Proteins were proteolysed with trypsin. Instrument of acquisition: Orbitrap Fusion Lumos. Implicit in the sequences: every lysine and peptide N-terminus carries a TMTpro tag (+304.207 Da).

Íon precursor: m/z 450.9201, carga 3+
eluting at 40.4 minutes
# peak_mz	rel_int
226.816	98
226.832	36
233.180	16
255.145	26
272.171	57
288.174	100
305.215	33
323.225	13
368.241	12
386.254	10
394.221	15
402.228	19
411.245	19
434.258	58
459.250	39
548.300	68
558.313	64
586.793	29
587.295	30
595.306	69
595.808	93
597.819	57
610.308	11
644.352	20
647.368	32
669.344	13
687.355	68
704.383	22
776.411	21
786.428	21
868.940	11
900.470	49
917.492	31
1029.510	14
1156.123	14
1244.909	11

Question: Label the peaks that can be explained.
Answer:
272.171: y(2)+
288.174: y(4)++
704.383: y(5)+
402.228: y(6)++
917.492: y(7)+
459.250: y(7)++
434.258: b(1)+
548.300: b(2)+
647.368: b(3)+
776.411: b(4)+
255.145: y(2)-NH3+
411.245: y(3)-NH3+
558.313: y(4)-NH3+
687.355: y(5)-NH3+
786.428: y(6)-NH3+
900.470: y(7)-NH3+
305.215: tag ion

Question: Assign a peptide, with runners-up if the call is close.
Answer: ENVEFRPR
Estimated confidence: 0.99